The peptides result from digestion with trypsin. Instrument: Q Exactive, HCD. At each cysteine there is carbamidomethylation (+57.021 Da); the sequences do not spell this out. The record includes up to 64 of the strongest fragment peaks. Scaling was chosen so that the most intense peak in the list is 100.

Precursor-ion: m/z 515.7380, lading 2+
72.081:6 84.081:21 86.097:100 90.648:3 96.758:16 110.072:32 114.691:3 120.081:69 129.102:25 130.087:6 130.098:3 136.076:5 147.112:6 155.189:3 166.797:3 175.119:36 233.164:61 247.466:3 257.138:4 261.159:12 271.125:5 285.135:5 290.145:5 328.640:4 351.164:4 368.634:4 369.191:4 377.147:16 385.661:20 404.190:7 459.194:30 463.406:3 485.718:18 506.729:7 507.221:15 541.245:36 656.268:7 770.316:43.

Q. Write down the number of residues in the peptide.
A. The peptide has 8 residues.

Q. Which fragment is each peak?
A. 175.119 y1 +R, 290.145 y2 +D, 404.190 y3 +N, 541.245 y4 +H, 271.125 y4 2+, 656.268 y5 +D, 328.640 y5 2+, 770.316 y6 +N, 385.661 y6 2+, 459.194 y7 2+ +F, 261.159 b2 +LF, 377.147 y6-NH3 2+, 233.164 a2, 506.729 p-H2O 2+, 507.221 p-NH3 2+, 86.097 imm L/I, 110.072 imm H, 120.081 imm F

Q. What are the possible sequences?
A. LFNDHNDR [99%]

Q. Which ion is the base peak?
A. The ion observed at m/z 86.097 is imm L/I. It represents the immonium ion of leucine or isoleucine.

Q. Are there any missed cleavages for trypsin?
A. Missed cleavages: none.